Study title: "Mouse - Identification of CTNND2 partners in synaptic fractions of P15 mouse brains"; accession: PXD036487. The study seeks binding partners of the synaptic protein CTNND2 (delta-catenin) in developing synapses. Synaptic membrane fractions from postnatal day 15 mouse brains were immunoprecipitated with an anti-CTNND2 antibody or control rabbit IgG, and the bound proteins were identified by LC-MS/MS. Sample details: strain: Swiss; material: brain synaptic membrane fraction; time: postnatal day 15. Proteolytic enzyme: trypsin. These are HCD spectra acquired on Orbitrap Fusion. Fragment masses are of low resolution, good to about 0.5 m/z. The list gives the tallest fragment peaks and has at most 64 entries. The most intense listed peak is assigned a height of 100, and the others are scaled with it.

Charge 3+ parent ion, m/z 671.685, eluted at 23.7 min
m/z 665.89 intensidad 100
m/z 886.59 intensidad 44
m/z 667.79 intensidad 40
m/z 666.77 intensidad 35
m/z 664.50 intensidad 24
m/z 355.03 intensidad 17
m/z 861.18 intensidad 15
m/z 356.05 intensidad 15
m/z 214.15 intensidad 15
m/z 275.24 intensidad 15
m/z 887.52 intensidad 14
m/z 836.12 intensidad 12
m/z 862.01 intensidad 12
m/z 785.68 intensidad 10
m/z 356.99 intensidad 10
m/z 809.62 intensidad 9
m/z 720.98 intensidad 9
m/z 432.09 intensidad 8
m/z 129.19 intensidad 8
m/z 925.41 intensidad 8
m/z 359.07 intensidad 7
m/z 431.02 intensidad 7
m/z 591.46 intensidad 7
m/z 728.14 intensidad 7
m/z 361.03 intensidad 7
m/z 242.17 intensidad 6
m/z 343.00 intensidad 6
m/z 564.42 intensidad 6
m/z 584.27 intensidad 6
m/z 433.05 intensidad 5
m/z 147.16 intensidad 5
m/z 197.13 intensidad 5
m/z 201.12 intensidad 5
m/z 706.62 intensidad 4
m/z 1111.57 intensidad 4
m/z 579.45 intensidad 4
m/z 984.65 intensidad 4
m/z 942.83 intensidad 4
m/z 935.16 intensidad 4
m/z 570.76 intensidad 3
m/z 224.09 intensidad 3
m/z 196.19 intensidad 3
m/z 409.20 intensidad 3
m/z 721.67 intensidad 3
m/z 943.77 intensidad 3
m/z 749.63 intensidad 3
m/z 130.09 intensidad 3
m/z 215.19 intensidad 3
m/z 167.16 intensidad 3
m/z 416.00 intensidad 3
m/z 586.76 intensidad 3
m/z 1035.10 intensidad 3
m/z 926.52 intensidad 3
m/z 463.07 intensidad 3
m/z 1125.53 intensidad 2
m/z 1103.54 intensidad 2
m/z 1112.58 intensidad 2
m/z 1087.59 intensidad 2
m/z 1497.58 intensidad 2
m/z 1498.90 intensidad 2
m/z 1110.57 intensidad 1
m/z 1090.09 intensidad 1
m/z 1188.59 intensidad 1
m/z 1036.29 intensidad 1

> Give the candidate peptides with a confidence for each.
QITTELAEHRSYPPDKK
Probability: 0.99

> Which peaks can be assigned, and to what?
665.89 -> parent-H2O+++; 886.59 -> y(15)++ or b(8)+; 664.50 -> y(11)++; 861.18 -> b(15)-H2O++; 214.15 -> a(2)+; 275.24 -> y(2)+; 836.12 -> y(14)++; 785.68 -> y(13)++; 720.98 -> y(12)++; 591.46 -> y(15)+++; 242.17 -> b(2)+; 564.42 -> y(9)++; 584.27 -> y(5)+; 147.16 -> y(1)+; 224.09 -> b(2)-H2O+

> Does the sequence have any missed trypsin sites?
2 altogether: after R10 and K16.